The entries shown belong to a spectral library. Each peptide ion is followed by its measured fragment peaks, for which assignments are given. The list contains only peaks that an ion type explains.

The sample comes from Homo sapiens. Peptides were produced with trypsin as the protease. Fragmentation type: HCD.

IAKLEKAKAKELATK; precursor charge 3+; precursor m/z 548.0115
102.055 57 E immonium
116.070 21 y2-17(2+)
129.102 999 y1-18
130.086 125 y1-17
147.112 90 y1
157.133 228 a2
185.127 123 b2
200.138 149 int. AK
248.160 125 y2
319.195 34 y3
371.224 22 int. KLE
426.305 31 b4
432.278 33 y4
442.263 28 int. AKLE
486.638 152 y13(3+)
510.319 182 y14(3+)
544.341 72 y10(2+)
599.857 24 y11-18(2+)
600.356 26 y11-17(2+)
605.877 28 b11(2+)
608.861 117 y11(2+)
656.399 69 y12-18(2+)
665.406 360 y12(2+)
689.409 28 y6
720.938 19 y13-17(2+)
729.452 315 y13(2+)
756.457 22 y14-17(2+)
760.454 81 y7
764.970 285 y14(2+)
888.550 28 y8
941.573 20 y9-18
959.585 24 y9
Assignment confidence: confident

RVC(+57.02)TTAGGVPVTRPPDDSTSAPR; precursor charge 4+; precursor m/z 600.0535
112.087 25 R-17 immonium
120.081 43 b2-17(2+)
133.043 29 C(cam) immonium
169.133 200 int. VP-28
175.119 54 y1
197.128 69 int. VP
255.144 62 y2-17
272.172 51 y2
300.650 25 b5-18(2+)
336.168 53 b6-18(2+)
373.684 50 b7(2+)
402.192 34 b8(2+)
430.240 39 y4
454.277 60 int. PVTR
499.254 156 y14(3+)
521.742 45 y10(2+)
618.316 148 y6
650.317 291 y12(2+)
672.315 38 b6-17
689.337 38 b6
699.851 193 y13(2+)
733.344 72 y7
739.379 28 y14-18(2+)
739.867 49 y14-17(2+)
746.363 34 b7
748.377 999 y14(2+)
775.388 86 a8
803.381 552 b8
874.455 216 a9
902.451 149 b9
1042.481 95 y10
Assignment confidence: confident

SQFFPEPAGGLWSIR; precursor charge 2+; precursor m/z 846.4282
120.081 106 F immonium
175.119 84 y1
199.071 38 b2-17
199.107 58 int. PE-28
216.097 835 b2
227.102 103 int. PE
245.126 36 int. FP
346.139 40 b3-17
363.165 623 b3
478.768 144 y9(2+)
482.237 68 a4
510.234 53 b4
591.814 58 y11(2+)
665.349 53 y12(2+)
788.437 52 y7
956.528 444 y9
1085.568 62 y10
1182.622 999 y11
1329.686 130 y12
1476.747 49 y13
1477.750 68 y13+i
Assignment confidence: confident